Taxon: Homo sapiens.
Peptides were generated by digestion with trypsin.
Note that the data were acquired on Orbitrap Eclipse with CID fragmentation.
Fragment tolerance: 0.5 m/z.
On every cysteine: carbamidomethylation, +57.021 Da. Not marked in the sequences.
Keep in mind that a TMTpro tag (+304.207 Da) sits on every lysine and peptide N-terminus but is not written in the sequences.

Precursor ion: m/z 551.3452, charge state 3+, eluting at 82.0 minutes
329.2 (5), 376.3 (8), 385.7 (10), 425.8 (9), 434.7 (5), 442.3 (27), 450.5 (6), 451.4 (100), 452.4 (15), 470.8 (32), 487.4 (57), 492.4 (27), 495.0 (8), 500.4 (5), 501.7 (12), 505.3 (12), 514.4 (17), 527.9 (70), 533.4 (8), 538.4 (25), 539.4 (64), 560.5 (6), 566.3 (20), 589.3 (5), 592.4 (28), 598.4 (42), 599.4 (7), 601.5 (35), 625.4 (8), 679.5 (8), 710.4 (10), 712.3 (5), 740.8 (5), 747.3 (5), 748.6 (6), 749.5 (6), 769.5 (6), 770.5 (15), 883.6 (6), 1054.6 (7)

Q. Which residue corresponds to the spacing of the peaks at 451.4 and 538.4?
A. The gap comes to 87.0. The residue that fits is serine (S), residue mass 87.0.

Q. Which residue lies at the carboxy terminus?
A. The residue is lysine (K).

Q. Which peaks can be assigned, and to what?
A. {"y1+": 451.4, "y2+": 538.4, "y3+": 625.4, "y4+": 712.3, "y5+": 769.5, "b3+": 560.5, "b5+": 770.5, "b6+": 883.6, "b7++": 470.8, "b8++": 514.4, "b10++": 601.5, "y5-H2O++": 376.3, "b8-H2O++": 505.3, "b10-H2O++": 592.4, "y5++ or b5++": 385.7, "y1+ M+1": 452.4}

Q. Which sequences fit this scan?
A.
1) LAAPLLGSSSK (prob. 99%)

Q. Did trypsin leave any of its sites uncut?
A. No missed cleavages.

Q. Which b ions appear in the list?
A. b3, b5, b6, b7, b8 and b10.

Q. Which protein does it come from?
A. Ubiquitin carboxyl-terminal hydrolase 20 (USP20, Q9Y2K6), residues 96 to 106.